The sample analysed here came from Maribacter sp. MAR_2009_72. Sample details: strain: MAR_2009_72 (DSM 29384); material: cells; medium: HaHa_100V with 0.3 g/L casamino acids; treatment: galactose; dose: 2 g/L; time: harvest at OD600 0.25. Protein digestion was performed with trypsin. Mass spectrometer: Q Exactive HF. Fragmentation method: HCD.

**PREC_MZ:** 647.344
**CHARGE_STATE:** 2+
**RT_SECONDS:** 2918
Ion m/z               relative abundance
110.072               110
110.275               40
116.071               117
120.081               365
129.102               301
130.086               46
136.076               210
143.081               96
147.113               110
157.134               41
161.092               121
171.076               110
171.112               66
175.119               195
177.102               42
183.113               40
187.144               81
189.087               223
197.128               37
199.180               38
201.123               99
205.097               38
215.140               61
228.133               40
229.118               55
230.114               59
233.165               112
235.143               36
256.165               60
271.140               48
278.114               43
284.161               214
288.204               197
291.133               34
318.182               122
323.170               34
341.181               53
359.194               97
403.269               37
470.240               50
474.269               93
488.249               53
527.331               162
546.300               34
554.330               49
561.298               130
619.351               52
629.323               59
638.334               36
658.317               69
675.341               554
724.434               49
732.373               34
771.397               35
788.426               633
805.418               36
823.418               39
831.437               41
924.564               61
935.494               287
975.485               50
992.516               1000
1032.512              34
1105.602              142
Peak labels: 175.119 is y1 +R, 288.204 is y2 +I, 474.269 is y4 +GE, 561.298 is y5 +S, 675.341 is y6 +N, 788.426 is y7 +I, 935.494 is y8 +F, 992.516 is y9 +G, 1105.602 is y10 +I, 189.087 is b2 +ST, 359.194 is b4 +IG, 619.351 is b6 +FI, 658.317 is y6-NH3, 771.397 is y7-NH3, 975.485 is y9-NH3, 171.076 is b2-H2O, 284.161 is b3-H2O, 341.181 is b4-H2O, 488.249 is b5-H2O, 161.092 is a2, 638.334 is p-H2O++, 171.112 is internal IG, 177.102 is internal GF-CO, 187.144 is internal TI-CO, 197.128 is internal TI-H2O, 205.097 is internal GF, 215.140 is internal TI, 228.133 is internal IN, 318.182 is internal IGF, 120.081 is imm(F)
Possible identities:
1. STIGFINSGEIR | 0.99
Molecular formula: C56H92N16O19
Matched intensity: 68%
Bond coverage: 9 of 11
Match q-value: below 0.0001
Observed mass: 1292.673 Da